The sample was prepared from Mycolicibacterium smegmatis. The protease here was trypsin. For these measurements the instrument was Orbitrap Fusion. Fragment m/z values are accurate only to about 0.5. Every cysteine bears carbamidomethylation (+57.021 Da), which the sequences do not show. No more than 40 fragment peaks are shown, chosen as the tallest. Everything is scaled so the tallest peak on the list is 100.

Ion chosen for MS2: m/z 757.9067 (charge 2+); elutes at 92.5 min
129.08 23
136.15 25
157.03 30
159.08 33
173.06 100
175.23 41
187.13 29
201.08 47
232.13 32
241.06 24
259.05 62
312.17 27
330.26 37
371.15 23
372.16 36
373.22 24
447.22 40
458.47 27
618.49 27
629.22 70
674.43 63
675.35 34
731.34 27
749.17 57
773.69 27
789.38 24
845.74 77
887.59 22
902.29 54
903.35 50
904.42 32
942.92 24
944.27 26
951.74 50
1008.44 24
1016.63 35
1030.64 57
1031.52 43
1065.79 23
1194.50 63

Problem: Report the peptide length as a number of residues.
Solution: A total of 13 residues.

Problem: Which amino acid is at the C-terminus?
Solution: That is arginine (R).

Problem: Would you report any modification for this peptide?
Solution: No.

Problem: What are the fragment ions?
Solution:
y(1) +R: 175.23
y(5): 618.49
y(6) +I: 731.34
y(8)^2 +AL: 458.47
y(9) +D: 1030.64
y(11)^2 +LL: 629.22
b(2) +EE: 259.05
b(3) +L: 372.16
y(1)-H2O: 157.03
b(2)-H2O: 241.06
b(9)-NH3: 1008.44
p-H2O^2: 749.17
y(9) iso1: 1031.52

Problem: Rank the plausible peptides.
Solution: EELLDALIKDAER
Match confidence: high
Could also be: none in contention

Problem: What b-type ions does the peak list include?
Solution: b2 and b3.

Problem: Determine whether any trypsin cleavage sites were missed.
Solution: Total missed: 1 (after K9).

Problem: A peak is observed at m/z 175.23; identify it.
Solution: Assignment for m/z 175.23: y(1), i.e. the last residue (R), charge 1+.